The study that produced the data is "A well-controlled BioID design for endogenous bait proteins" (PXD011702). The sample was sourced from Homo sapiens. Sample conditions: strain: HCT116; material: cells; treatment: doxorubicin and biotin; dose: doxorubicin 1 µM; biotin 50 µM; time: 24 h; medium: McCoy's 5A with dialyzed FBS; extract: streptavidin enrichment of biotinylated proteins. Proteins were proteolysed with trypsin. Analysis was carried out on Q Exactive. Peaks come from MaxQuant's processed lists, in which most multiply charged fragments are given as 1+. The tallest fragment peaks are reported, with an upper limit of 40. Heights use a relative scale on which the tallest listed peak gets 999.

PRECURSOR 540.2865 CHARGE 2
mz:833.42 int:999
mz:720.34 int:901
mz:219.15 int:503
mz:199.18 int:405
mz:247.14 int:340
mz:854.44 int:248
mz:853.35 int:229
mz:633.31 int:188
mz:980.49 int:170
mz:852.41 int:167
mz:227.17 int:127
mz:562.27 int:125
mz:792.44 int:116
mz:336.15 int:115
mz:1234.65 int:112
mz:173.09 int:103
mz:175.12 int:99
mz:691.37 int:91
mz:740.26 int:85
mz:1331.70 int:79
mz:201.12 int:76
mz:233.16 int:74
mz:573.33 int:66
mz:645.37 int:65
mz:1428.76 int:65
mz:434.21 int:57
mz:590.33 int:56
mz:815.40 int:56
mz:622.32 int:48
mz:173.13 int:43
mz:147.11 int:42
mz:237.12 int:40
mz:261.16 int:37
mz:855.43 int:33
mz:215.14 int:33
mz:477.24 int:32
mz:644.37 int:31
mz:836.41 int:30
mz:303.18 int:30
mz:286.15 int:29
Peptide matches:
- VFLSAQMQR 0.99
Modified residues: none
Monoisotopic mass: 1078.5593 Da
Species: Homo sapiens
Order not shown by the fragments: none
Annotated peaks: 175.12 [y1] | 303.18 [y2] | 434.21 [y3] | 562.27 [y4] | 633.31 [y5] | 720.34 [y6] | 833.42 [y7] | 980.49 [y8] | 247.14 [b2] | 286.15 [y2-NH3] | 219.15 [a2] | 173.13 [int(LS-CO)] | 201.12 [int(LS)] | 233.16 [int(FL-CO)] | 261.16 [int(FL)]